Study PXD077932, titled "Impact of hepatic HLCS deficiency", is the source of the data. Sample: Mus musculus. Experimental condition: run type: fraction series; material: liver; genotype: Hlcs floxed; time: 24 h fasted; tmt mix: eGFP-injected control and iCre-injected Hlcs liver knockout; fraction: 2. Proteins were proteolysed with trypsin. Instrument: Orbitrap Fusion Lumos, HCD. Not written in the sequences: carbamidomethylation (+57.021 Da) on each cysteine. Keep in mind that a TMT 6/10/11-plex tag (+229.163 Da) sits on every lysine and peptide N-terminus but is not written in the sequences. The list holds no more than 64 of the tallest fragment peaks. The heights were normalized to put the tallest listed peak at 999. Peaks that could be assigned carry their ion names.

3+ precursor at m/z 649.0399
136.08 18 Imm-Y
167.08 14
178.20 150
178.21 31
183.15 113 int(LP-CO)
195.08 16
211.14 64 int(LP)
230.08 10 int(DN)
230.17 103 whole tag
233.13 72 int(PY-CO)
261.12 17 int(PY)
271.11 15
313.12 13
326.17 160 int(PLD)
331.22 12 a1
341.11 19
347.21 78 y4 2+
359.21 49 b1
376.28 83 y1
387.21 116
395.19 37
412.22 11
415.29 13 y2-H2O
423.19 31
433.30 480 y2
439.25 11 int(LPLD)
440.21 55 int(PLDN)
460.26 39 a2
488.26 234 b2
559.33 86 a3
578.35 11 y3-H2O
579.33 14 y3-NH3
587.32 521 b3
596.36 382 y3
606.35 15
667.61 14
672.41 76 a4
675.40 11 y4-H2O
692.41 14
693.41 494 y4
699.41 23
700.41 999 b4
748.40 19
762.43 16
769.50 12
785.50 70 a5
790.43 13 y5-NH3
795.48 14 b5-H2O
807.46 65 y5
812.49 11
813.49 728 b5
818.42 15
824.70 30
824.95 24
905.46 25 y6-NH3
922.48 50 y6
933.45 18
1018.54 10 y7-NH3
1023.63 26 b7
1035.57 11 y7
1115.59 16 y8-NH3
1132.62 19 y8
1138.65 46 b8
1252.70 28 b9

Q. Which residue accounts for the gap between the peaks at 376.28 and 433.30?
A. Peak-to-peak difference 57.02; matches glycine (G), residue mass 57.02.

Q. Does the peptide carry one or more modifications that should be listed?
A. The answer is no.

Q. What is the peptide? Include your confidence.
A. EEVLLPLDNPYGK 0.99

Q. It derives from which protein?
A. Uricase (Uox, P25688), residues 278 to 290.